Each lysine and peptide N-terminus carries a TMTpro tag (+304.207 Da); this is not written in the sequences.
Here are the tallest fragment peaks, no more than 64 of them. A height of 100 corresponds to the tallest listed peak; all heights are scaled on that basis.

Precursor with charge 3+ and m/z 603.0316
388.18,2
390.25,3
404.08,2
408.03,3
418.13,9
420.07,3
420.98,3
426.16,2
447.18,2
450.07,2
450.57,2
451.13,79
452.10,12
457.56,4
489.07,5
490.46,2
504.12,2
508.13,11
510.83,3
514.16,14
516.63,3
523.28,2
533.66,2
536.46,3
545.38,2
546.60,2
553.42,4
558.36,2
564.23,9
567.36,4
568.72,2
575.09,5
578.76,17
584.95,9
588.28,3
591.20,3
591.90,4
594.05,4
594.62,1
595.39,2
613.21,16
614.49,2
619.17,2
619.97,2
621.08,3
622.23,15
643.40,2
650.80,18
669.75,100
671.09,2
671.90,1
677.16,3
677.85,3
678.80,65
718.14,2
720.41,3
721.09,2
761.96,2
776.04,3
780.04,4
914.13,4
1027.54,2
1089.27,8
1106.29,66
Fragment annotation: 451.13 [y(1)], 564.23 [y(2)], 780.04 [y(4)], 1089.27 [y(7)], 718.14 [b(5)], 408.03 [b(6)++], 914.13 [b(7)], 457.56 [b(7)++], 514.16 [b(8)++], 578.76 [b(9)++], 622.23 [b(10)++], 678.80 [b(11)++], 584.95 [b(4)-H2O], 613.21 [b(10)-H2O++], 669.75 [b(11)-H2O++], 452.10 [y(1) 13C]
Proposed peptide: AGVADPVIESLK (prob. 0.90)
Modified residues: only the fixed ones | Monoisotopic mass: 1806.0748 Da | Matched intensity: 62% | Cleavages seen: 7 of 11 | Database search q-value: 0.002 | Observed mass: 1806.073 Da | Stretches of unproven order: A1-D5

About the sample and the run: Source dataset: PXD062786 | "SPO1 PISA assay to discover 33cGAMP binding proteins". Species sampled: Bacillus phage SPO1. Experimental condition: material: phage-infected cell lysate; extract: soluble protein after heat treatment (PISA); multiplexed conditions: buffer control, 3′3′-cGAMP 200 µM, 3′3′-cGG 200 µM; heat gradient 48–58 °C. Proteolytic enzyme: trypsin. How were the spectra acquired? On Orbitrap Eclipse, using CID. Expect fragment mass errors of up to 0.5 m/z.